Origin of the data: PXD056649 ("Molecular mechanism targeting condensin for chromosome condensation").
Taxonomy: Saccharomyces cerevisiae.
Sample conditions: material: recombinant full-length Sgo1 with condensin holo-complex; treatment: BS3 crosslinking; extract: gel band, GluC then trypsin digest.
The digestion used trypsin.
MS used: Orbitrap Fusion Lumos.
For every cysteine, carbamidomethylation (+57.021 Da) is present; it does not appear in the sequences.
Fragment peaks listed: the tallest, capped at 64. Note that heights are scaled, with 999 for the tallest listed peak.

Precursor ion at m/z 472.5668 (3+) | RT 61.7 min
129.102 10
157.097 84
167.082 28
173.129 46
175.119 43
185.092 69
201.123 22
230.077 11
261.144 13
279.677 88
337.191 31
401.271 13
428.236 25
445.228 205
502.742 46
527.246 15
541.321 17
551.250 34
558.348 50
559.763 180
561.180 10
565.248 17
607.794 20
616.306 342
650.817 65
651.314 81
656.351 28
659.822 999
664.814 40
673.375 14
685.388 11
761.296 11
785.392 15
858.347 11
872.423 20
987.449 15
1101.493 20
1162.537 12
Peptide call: PSLNDSEDINRR
Probability correct: 0.99
Could also be: -
Mods: none | Bonds covered: 8 of 11 | Organism: Saccharomyces cerevisiae | Termini: one end was not made by the enzyme | Order not fixed by the main ion series: S6-E7, I9-R11
Assigned peaks: [(157.097, "a2"), (167.082, "b2-H2O"), (173.129, "int SL-CO"), (175.119, "y1"), (185.092, "b2"), (201.123, "int SL"), (230.077, "int ND"), (279.677, "y4(2+)"), (337.191, "y5(2+)"), (428.236, "y3-NH3"), (445.228, "y7(2+)"), (502.742, "y8(2+)"), (527.246, "b5"), (541.321, "y4-NH3"), (551.250, "y9-NH3(2+)"), (558.348, "y4"), (559.763, "y9(2+)"), (607.794, "y10-NH3(2+)"), (616.306, "y10(2+)"), (650.817, "y11-H2O(2+)"), (651.314, "y11-NH3(2+)"), (656.351, "y5-NH3"), (659.822, "y11(2+)"), (673.375, "y5"), (785.392, "y6-NH3"), (858.347, "b8"), (872.423, "y7-NH3"), (987.449, "y8-NH3"), (1101.493, "y9-NH3")]